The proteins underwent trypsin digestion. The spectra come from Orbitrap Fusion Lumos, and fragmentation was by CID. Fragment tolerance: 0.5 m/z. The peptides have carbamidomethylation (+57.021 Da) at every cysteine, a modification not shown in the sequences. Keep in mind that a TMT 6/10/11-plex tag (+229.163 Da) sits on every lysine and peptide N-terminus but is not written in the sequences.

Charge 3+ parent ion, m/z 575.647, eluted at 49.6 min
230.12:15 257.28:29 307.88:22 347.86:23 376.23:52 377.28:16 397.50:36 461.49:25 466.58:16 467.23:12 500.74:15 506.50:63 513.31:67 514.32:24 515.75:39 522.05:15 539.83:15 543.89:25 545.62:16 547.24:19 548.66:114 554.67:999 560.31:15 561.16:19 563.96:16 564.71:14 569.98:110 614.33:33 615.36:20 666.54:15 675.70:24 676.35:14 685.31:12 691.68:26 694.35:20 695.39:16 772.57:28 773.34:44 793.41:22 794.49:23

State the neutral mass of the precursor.
1723.919 Da [(m/z − 1.00728) × 3].

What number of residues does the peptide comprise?
The peptide is 11 residues long.

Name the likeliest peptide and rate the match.
GM[+15.9949]IFVCSATHK
Match confidence: 0.99

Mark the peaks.
257.28 is y2^2, 376.23 is y1, 377.28 is y1+i, 513.31 is y2, 514.32 is y2+i, 569.98 is precursor-H2O^3, 614.33 is y3, 793.41 is b5

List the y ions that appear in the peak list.
y1, y2 and y3.

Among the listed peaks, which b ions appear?
b5.

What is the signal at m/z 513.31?
Identity of m/z 513.31: y2 - the last 2 residues (HK), charge 1+.